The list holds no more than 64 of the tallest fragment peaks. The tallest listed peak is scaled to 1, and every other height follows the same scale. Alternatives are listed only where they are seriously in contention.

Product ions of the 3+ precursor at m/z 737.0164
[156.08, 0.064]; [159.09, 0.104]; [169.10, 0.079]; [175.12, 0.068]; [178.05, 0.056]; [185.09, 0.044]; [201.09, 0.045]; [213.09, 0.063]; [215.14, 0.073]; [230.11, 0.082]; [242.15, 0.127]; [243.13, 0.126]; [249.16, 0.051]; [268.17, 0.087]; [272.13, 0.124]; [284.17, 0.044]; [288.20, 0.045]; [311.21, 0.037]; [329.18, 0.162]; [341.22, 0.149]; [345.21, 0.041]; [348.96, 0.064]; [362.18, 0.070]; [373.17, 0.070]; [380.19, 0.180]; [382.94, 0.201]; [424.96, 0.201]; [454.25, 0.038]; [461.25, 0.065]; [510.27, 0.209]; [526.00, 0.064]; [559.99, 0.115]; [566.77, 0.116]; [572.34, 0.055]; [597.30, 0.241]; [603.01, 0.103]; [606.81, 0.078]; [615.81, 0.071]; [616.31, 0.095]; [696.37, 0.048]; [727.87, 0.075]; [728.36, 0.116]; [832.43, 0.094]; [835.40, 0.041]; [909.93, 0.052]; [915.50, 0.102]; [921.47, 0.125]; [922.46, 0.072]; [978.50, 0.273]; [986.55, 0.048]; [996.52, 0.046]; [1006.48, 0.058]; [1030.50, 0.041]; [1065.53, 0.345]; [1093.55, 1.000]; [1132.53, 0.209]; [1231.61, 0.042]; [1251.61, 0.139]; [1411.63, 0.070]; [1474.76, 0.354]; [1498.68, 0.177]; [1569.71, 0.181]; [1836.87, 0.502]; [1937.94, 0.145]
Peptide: AAETPAVASC[Carbamidomethyl]WSGPQVSPEHK (high)
Elemental formula: C95H145N27O32S | Calculated mass: 2208.0270 Da | Cleavages seen: 13 of 20 | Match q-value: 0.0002 | Precursor neutral mass: 2208.027 Da | Order not fixed by the main ion series: A1-E3, P5-V7, P14-Q15, P18-E19, H20-K21
Assignments:
- imm(W), 159.09
- internal AVA, 242.15
- internal PAV, 268.17
- b3, 272.13
- y2, 284.17
- internal AVAS, 329.18
- b4, 373.17
- y8++, 461.25
- y4, 510.27
- y5, 597.30
- y6, 696.37
- y17-H2O++, 909.93
- y8, 921.47
- y9, 978.50
- y10, 1065.53
- y11, 1251.61
- y12, 1411.63
- y13, 1498.68
- y14, 1569.71
- y17, 1836.87
- y18, 1937.94

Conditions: Taxonomy: Mus musculus. Sample conditions: strain: EGFP-SSC cell line; material: spermatogonial stem cell lysate; treatment: H3K9me2 peptide bait; time: 48 h differentiation co-culture; extract: biotin-streptavidin peptide pull-down, on-bead digest. Proteins were cut into peptides with trypsin. Spectrometer: Orbitrap Fusion Lumos. The software merged each recognised isotope cluster into one peak at charge 1.